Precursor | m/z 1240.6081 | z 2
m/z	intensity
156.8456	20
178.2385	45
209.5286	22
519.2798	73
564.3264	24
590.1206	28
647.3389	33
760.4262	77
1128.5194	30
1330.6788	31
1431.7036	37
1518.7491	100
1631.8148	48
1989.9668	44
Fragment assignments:
519.28 y5
647.34 y6
760.43 y7
1330.68 y12
1431.70 y13
1518.75 y14
1631.81 y15
Top candidate: TQMNNFLLSTANQQEIQGLDSK, probability 90%
Mods: none
Theoretical neutral mass: 2479.2013 Da
Bond coverage: 7 of 21
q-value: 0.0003

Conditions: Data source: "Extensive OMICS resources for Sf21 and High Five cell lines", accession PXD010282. Species in the dataset: Spodoptera frugiperda and Trichoplusia ni. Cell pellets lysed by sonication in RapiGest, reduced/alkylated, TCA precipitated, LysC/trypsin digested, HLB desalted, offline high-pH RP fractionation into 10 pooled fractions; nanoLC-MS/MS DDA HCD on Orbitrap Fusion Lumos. The sample: strain: High Five; material: cells; extract: tryptic peptides, high pH reversed-phase prefractionated; method: MaxQuant Andromeda peak list, HCD FTMS. Proteins were subjected to digestion with trypsin. Peaks come from MaxQuant's processed lists, in which most multiply charged fragments are given as 1+.